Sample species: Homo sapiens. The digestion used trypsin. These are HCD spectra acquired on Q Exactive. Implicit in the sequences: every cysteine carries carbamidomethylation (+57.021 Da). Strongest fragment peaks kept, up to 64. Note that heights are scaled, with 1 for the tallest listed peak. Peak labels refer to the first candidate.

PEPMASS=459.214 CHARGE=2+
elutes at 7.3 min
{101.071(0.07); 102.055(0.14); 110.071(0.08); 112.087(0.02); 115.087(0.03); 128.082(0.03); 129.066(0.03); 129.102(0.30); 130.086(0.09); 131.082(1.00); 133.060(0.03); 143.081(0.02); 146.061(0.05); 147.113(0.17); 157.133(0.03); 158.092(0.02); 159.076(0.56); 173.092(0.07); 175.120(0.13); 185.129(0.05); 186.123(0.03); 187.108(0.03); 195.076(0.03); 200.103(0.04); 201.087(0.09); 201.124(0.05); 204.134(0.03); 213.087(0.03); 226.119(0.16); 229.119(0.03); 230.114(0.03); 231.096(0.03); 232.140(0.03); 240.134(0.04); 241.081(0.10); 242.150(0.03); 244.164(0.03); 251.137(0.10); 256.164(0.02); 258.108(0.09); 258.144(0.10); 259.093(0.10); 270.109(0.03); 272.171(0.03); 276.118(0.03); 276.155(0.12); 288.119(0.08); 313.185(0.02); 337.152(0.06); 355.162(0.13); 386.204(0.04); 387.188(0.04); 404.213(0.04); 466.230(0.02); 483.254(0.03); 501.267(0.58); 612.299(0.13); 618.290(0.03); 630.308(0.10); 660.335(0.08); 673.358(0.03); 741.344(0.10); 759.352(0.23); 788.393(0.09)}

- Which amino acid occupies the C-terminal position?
  Lysine, written K.

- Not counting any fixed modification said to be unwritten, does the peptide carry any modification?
  None to report.

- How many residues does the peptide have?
  Residues: 8.

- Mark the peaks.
  147.113 (y1); 276.155 (y2); 404.213 (y3); 501.267 (y4); 251.137 (y4^2); 630.308 (y5); 759.352 (y6); 159.076 (b2); 288.119 (b3); 129.102 (y1-H2O); 130.086 (y1-NH3); 258.144 (y2-H2O); 386.204 (y3-H2O); 387.188 (y3-NH3); 483.254 (y4-H2O); 612.299 (y5-H2O); 741.344 (y6-H2O); 270.109 (b3-H2O); 131.082 (a2); 173.092 (internal-AE-CO); 201.087 (internal-AE); 226.119 (internal-PQ); 230.114 (internal-QE-CO); 231.096 (internal-EE-CO); 241.081 (internal-EE-H2O); 258.108 (internal-QE); 259.093 (internal-EE); 337.152 (internal-EPQ-H2O); 355.162 (internal-EPQ); 101.071 (immonium Q); 102.055 (immonium E)

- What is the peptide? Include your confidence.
  - SAEEPQEK (high, 99%)

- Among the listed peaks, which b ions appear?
  b2 and b3.

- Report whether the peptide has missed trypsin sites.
  None present.

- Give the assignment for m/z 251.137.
  The peak at m/z 251.137 is y4^2: the last 4 residues (PQEK), charge 2+.

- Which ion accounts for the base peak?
  Identity of m/z 131.082: a2 - the first 2 residues (SA), charge 1+, minus CO.